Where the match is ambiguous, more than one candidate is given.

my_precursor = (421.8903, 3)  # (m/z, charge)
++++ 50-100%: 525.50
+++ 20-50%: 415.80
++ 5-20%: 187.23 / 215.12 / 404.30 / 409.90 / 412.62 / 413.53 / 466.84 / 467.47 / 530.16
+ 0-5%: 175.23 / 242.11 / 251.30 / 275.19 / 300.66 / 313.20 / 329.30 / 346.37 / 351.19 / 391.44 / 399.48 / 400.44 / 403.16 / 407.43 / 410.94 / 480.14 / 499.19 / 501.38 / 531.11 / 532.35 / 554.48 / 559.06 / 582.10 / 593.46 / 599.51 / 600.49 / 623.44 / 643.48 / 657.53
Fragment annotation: 275.19 (y2 +KK), 404.30 (y3 +E), 525.50 (y9++), 215.12 (b2 +TI), 187.23 (a2)
Putative peptide: TISQAFDPEKK
Confidence in the match: very high, 99%
Other contenders: none
PTMs: none; Molecular formula: C56H90N14O19; Monoisotopic mass: 1262.6507 Da; Precursor error: -1.3 ppm; Intensity explained: 43%; Bonds covered: 3 of 10; Neutral mass: 1262.649 Da

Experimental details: Species in the dataset: Bathymodiolus thermophilus and Bathymodiolus azoricus. Experimental condition: material: gill tissue. Digestion enzyme: trypsin. MS2 resolution: low (0.5 m/z tolerance).